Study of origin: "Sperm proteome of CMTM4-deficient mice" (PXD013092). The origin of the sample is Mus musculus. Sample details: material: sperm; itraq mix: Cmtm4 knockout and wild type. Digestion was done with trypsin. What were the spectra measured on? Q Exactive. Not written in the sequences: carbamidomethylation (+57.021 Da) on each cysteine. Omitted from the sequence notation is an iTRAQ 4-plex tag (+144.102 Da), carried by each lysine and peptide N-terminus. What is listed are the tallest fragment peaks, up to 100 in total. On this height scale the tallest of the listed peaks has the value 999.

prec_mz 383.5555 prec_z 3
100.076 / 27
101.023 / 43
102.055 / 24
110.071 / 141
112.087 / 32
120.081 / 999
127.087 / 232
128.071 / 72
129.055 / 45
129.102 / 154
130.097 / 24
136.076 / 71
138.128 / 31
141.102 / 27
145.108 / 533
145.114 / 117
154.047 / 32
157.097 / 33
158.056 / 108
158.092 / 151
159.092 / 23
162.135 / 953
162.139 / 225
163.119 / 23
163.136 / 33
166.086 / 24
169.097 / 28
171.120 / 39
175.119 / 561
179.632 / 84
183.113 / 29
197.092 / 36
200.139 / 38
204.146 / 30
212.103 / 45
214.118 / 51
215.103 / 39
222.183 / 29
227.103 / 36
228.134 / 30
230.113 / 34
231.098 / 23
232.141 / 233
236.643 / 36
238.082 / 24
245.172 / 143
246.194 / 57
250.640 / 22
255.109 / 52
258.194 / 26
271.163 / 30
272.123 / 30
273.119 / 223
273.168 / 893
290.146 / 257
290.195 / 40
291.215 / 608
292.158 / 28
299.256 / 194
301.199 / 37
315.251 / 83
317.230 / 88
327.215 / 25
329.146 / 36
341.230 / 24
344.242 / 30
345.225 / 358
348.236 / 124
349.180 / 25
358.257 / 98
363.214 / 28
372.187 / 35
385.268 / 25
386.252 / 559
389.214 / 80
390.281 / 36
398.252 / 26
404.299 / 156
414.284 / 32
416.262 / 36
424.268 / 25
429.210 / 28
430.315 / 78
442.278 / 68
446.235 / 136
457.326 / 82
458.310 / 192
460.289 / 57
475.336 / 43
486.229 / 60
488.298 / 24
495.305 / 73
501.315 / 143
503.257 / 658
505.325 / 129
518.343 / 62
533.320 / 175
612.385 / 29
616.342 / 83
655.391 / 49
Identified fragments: 120.081 F immonium, 273.168 b1+, 503.257 y5+, 175.119 y1+, 386.252 b2+, 145.108 tag ion, 290.146 y2+, 273.119 y2-NH3+, 533.320 b3+, 129.102 internal GV-CO, 158.092 y1-NH3+, 245.172 a1+, 446.235 y4+, 505.325 a3+, 358.257 a2+, 616.342 y6+, 389.214 y3+, 486.229 y5-NH3+, 214.118 internal GGV, 215.103 internal VD, 329.146 internal GGVD, 372.187 y3-NH3+, 157.097 internal GV, 112.087 R-NH3 immonium, 228.134 internal LGG, 272.123 internal GVD, 429.210 y4-NH3+
Candidate sequences:
1) QIFLGGVDR (0.99)
PTMs: only the fixed ones
Monoisotopic mass: 1147.6471 Da
Bonds covered: 8 of 8
From protein: ADP/ATP translocase 1 (Slc25a4, P48962)
Observed mass: 1147.645 Da